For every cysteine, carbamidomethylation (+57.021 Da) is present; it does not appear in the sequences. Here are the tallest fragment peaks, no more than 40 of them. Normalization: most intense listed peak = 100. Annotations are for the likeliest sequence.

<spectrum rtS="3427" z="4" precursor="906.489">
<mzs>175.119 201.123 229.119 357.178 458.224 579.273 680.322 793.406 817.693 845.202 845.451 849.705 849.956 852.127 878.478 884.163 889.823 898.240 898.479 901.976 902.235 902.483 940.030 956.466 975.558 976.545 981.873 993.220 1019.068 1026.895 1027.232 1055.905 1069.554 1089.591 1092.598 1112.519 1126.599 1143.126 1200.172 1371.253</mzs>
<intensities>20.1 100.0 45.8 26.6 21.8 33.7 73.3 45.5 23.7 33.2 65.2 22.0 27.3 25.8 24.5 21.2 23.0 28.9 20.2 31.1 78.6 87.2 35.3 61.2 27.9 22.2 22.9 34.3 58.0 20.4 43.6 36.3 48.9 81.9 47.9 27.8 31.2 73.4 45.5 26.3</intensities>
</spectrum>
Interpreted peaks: 175.119 = y1 | 579.273 = y5 | 680.322 = y6 | 793.406 = y7 | 956.466 = y8 | 1069.554 = y9 | 940.030 = y15(2+) | 975.558 = y16(2+) | 1019.068 = y17(2+) | 1092.598 = y18(2+) | 1143.126 = y19(2+) | 1371.253 = y23(2+) | 993.220 = y25(3+) | 1026.895 = y26(3+) | 1055.905 = y27(3+) | 1089.591 = y28(3+) | 229.119 = b2 | 357.178 = b3 | 458.224 = b4 | 1112.519 = b10 | 852.127 = b22(3+) | 889.823 = b23(3+) | 981.873 = b25(3+) | 201.123 = a2 | 901.976 = p-H2O(4+) | 902.235 = p-NH3(4+) | 902.483 = p-NH3(4+) isotope | 1027.232 = y26(3+) isotope
Ranking: {"DLQTSTHVETLLTFSALKRHFKLYLTSSTER": "99%"}
Chemical formula: C162H260N44O50 | Calculated monoisotopic mass: 3621.9155 Da | Matched intensity: 78% | Cleavages seen: 18 of 30 | Source protein: Disintegrin and metalloproteinase domain-containing protein 17 (ADAM17, P78536) | Position in protein: 59-89 | Organism: Homo sapiens | Order taken from the database: D1-L2, H7-V8, E9-T10, L17-K22, S27-E30

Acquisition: The origin of the sample is Homo sapiens. Enzyme: trypsin. Peptide fragmentation: HCD.